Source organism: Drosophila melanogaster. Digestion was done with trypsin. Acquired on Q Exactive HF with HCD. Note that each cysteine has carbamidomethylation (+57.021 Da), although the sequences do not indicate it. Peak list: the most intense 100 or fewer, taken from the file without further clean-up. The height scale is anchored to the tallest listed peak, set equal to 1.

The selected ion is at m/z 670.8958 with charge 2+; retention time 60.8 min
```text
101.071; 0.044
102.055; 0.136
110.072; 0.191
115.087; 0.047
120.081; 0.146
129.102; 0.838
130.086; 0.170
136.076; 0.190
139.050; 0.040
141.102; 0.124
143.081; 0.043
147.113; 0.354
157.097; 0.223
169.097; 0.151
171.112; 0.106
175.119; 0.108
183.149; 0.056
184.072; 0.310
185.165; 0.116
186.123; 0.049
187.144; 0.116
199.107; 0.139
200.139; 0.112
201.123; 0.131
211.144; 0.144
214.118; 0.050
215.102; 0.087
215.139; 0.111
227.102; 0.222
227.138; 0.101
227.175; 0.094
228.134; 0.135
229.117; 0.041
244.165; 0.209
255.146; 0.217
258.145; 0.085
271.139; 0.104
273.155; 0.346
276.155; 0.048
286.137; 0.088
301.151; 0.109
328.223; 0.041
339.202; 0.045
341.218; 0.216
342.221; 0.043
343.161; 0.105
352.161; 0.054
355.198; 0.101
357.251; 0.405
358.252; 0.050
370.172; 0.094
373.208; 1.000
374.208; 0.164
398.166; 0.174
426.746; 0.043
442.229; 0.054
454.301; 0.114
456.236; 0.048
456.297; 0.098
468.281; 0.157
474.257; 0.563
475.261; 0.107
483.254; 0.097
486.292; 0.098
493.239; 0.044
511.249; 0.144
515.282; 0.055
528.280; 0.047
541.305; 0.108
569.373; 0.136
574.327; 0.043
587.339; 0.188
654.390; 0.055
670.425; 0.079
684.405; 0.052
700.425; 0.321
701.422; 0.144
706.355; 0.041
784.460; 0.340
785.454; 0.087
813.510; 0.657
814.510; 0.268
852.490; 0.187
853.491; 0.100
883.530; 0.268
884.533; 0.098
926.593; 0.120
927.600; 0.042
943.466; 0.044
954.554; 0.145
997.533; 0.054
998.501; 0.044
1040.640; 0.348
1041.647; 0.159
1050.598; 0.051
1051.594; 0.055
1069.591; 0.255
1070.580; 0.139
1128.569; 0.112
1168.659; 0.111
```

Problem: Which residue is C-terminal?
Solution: K, that is, lysine.

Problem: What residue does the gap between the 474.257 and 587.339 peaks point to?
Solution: The difference is 113.082, which corresponds to leucine or isoleucine (L/I), residue mass 113.084.

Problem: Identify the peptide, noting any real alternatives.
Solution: GSGVNILLITPEK
Confidence: 0.99
Not ruled out: nothing close

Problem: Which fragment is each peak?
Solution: 147.113 y1, 276.155 y2, 373.208 y3, 474.257 y4, 587.339 y5, 700.425 y6, 813.510 y7, 926.593 y8, 1040.640 y9, 301.151 b4, 528.280 b6, 129.102 y1-H2O, 130.086 y1-NH3, 258.145 y2-H2O, 355.198 y3-H2O, 184.072 b3-H2O, 398.166 b5-NH3, 511.249 b6-NH3, 273.155 a4, 271.139 int. GVN, 328.223 int. LIT, 341.218 int. NIL, 454.301 int. NILL, 102.055 immonium E, 342.221 int. NIL iso1, 374.208 y3 iso1, 475.261 y4 iso1, 701.422 y6 iso1, 814.510 y7 iso1, 927.600 y8 iso1, 1041.647 y9 iso1

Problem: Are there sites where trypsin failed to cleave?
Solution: Zero missed sites.

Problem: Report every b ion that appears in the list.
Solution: b4 and b6.